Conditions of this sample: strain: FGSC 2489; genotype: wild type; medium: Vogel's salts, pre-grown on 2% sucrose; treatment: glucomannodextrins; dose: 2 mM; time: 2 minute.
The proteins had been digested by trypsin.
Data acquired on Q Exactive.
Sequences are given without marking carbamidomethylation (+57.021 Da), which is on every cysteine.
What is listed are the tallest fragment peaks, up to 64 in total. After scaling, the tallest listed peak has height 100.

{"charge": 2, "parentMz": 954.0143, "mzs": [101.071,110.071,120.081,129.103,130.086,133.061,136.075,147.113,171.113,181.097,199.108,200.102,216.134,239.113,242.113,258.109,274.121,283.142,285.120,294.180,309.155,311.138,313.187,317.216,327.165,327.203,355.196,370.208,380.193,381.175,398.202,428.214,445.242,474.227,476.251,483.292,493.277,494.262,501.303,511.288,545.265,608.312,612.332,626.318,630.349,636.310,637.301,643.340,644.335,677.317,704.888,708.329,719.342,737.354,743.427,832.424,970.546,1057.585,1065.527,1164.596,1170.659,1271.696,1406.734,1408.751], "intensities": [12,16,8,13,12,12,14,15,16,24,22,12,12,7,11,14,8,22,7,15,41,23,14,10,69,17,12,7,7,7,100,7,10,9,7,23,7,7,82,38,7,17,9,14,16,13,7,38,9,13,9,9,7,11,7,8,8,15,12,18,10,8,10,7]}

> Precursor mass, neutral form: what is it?
Result 1906.014 Da; calc: (m/z − 1.00728) × 2.

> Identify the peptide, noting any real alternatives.
AGEIGAHTLSGAVIEPSGIK, very strong, 99%

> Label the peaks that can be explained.
101.07 a2; 110.07 imm. H; 129.10 y1-H2O; 130.09 y1-NH3; 147.11 y1; 242.11 internal PSG; 258.11 b3; 317.22 y3; 355.20 internal PSGI; 428.21 b5; 483.29 y5-H2O; 501.30 y5; 608.31 a7; 612.33 y6-H2O; 630.35 y6; 636.31 b7; 704.89 y14^2+; 719.34 b8-H2O; 737.35 b8; 743.43 y7; 832.42 b9-H2O; 970.55 y10; 1057.59 y11; 1065.53 b12; 1164.60 b13; 1170.66 y12; 1271.70 y13; 1406.73 b15

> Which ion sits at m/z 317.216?
m/z 317.216 is labelled y3, which refers to the last 3 residues (GIK), charge 1+.

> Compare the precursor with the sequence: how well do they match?
Computed m/z 954.0153, giving -1.0 ppm error.